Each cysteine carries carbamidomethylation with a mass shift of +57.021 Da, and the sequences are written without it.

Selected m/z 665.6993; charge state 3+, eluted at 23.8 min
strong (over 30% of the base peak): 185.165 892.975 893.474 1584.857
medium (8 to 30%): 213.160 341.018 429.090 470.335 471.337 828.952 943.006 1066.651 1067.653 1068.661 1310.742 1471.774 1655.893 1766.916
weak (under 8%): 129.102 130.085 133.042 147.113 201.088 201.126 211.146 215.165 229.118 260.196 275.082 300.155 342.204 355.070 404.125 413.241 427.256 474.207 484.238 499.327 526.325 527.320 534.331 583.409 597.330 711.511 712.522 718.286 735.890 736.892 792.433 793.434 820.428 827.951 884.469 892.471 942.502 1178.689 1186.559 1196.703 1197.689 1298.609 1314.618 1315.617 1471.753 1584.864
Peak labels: 129.10 = y1-H2O | 130.09 = y1-NH3 | 133.04 = immonium C(cam) | 147.11 = y1 | 185.17 = a2 | 213.16 = b2 | 260.20 = y2 | 300.16 = VEA internal | 342.20 = b3 | 404.13 = CNE internal | 413.24 = b4 | 470.34 = y4 | 484.24 = PEEK internal | 526.33 = b5 | 583.41 = y5 | 711.51 = y6 | 1066.65 = y9 | 1067.65 = y9 13C | 1068.66 = y9 13C2
Peptide: LVEALCNEPEEKIPLIK
ID confidence: near certain, 99%
Modified residues: only the fixed ones
Chemical formula: C89H151N21O28S
Theoretical neutral mass: 1994.0758 Da
Precursor mass error: +0.1 ppm
Intensity explained: 29%
Bond coverage: 10 of 16
Observed mass: 1994.076 Da
Residues whose order the peaks leave open: L1-V2, C6-E8, P9-E11, P14-L15

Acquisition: Peptides were generated by digestion with trypsin. Source instrument: TripleTOF 6600+.